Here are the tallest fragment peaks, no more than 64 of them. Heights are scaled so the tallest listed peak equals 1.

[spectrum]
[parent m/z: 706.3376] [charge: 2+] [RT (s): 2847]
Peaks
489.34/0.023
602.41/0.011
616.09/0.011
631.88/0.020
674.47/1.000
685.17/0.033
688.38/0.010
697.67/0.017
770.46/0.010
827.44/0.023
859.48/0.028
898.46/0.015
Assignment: (tmt)-MQLQEAC(cam)M(ox)R
How sure: 0.90
Alternatives: -
Molecular formula: C53[13C]4H99N16[15N]O18S3 | Monoisotopic mass: 1410.6621 Da | Error: -1.0 ppm | Explained intensity: 4% | Bonds covered: 2 of 8 | Protein match: Tripartite motif-containing protein 72 (Trim72, Q1XH17) | Protein's organism: Mus musculus | Observed mass: 1410.661 Da | Residues whose order the peaks leave open: M1-Q2, L3-E5, A6-R9
Ions assigned:
489.34,b2
859.48,b5

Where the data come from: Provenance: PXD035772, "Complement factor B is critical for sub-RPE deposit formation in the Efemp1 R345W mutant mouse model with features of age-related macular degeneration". The material is from Mus musculus. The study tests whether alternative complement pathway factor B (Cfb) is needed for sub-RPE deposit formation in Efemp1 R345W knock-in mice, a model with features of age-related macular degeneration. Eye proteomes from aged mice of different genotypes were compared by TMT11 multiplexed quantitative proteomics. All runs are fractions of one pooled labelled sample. Digestion protease: trypsin. Spectra were acquired by CID fragmentation; the instrument was Orbitrap Fusion Lumos. Low-resolution MS/MS; allow 0.5 m/z on fragment masses.